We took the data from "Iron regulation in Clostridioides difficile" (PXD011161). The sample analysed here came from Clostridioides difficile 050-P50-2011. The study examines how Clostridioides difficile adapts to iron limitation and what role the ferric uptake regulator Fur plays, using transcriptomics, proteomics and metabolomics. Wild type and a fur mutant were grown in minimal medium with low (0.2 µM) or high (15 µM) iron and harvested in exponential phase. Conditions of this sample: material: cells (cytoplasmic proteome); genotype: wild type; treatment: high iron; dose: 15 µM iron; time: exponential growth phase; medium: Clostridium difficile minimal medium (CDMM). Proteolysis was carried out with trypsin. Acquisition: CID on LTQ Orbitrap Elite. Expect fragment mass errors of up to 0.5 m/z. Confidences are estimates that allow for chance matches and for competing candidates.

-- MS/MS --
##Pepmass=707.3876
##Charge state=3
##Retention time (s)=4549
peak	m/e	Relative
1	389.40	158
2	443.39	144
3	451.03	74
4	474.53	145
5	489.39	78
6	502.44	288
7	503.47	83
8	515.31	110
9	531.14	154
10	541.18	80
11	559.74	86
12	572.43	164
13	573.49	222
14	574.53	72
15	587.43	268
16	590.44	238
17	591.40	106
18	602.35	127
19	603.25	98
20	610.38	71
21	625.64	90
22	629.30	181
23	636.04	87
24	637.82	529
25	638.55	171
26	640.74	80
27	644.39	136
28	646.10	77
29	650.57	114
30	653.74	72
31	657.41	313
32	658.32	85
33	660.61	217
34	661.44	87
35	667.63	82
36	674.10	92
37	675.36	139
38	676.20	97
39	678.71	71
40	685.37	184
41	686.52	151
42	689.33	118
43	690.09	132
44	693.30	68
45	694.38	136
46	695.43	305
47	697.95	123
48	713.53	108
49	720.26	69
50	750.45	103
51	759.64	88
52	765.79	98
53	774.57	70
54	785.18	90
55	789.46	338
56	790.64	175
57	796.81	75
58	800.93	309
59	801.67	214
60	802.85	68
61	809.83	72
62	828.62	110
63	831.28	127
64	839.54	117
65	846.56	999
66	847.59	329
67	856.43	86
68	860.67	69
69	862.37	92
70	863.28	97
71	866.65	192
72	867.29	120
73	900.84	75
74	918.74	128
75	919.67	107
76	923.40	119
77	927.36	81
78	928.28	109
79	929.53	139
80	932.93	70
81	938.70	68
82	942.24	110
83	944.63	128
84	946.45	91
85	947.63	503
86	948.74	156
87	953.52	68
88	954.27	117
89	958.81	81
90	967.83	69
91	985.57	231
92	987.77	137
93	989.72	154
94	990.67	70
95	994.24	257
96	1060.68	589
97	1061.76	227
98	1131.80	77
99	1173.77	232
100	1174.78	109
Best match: ITDLFISQAAITGESAILEK
Probability: 0.50
Could also be: ITDLFISQAAITGESAIIEK (0.50)
The I/L forms fit the peaks equally well.
Explained peaks (best match):
* 846.56 = y8
* 1060.68 = y10 or b10
* 637.82 = b12++
* 947.63 = y9
* 789.46 = y7
* 847.59 = y8 iso1
* 800.93 = b16-H2O++
* 502.44 = y4
* 587.43 = b11++
* 590.44 = b5
* 1173.77 = b11
* 573.49 = y5
* 660.61 = y6
* 866.65 = b17++
* 572.43 = b5-H2O
* 389.40 = y3
* 948.74 = y9 iso1
* 531.14 = y10++ or b10++
* 989.72 = b9
* 443.39 = b4
* 987.77 = b19++
* 923.40 = b18++
* 839.54 = y16++
* 1174.78 = b11 iso1
* 591.40 = b5 iso1
* 661.44 = y6 iso1
* 503.47 = y4 iso1
* 1131.80 = y11
* 574.53 = y5 iso1
* 990.67 = b9 iso1
* 774.57 = b15++
* 953.52 = y18++